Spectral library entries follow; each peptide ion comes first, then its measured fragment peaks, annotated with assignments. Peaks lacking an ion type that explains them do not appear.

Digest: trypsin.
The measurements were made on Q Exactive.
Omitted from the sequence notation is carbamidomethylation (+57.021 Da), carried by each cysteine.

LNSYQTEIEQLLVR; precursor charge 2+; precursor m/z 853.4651
mz = 101.072, i = 9, annotation = imm Q
mz = 136.076, i = 100, annotation = imm Y
mz = 158.093, i = 13, annotation = y1-NH3
mz = 175.119, i = 61, annotation = y1
mz = 228.135, i = 40, annotation = b2
mz = 257.163, i = 7, annotation = y2-NH3
mz = 274.188, i = 5, annotation = y2
mz = 297.156, i = 18, annotation = b3-H2O
mz = 387.273, i = 6, annotation = y3
mz = 628.413, i = 6, annotation = y5
mz = 757.462, i = 41, annotation = y6
mz = 870.542, i = 31, annotation = y7
mz = 999.578, i = 15, annotation = y8
mz = 1100.647, i = 26, annotation = y9
mz = 1211.668, i = 16, annotation = y10-NH3
mz = 1228.671, i = 23, annotation = y10
mz = 1391.772, i = 9, annotation = y11
mz = 1478.779, i = 8, annotation = y12
Confidence: almost certain

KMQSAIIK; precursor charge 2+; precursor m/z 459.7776
mz = 101.071, i = 3, annotation = imm Q
mz = 101.108, i = 5, annotation = a1
mz = 104.053, i = 10, annotation = imm M
mz = 129.103, i = 100, annotation = y1-H2O
mz = 130.086, i = 45, annotation = y1-NH3
mz = 147.113, i = 50, annotation = y1
mz = 198.088, i = 2, annotation = internal-QS-H2O
mz = 216.099, i = 8, annotation = internal-QS
mz = 242.187, i = 3, annotation = y2-H2O
mz = 243.116, i = 2, annotation = b2-NH3
mz = 260.106, i = 8, annotation = internal-MQ
mz = 260.141, i = 2, annotation = b2
mz = 260.198, i = 20, annotation = y2
mz = 269.125, i = 6, annotation = internal-QSA-H2O
mz = 272.161, i = 11, annotation = internal-SAI
mz = 287.136, i = 17, annotation = internal-QSA
mz = 329.127, i = 4, annotation = internal-MQS-H2O
mz = 347.138, i = 6, annotation = internal-MQS
mz = 370.193, i = 2, annotation = b3-H2O
mz = 371.175, i = 5, annotation = b3-NH3
mz = 373.282, i = 5, annotation = y3
mz = 388.201, i = 3, annotation = b3
mz = 400.218, i = 13, annotation = internal-QSAI
mz = 418.175, i = 10, annotation = internal-MQSA
mz = 444.318, i = 3, annotation = y4
mz = 457.221, i = 2, annotation = b4-H2O
mz = 475.234, i = 2, annotation = b4
mz = 518.278, i = 2, annotation = a5
mz = 528.260, i = 5, annotation = b5-H2O
mz = 529.250, i = 9, annotation = b5-NH3
mz = 531.348, i = 10, annotation = y5
mz = 546.272, i = 19, annotation = b5
mz = 642.380, i = 4, annotation = y6-NH3
mz = 790.451, i = 19, annotation = y7
Confidence: almost certain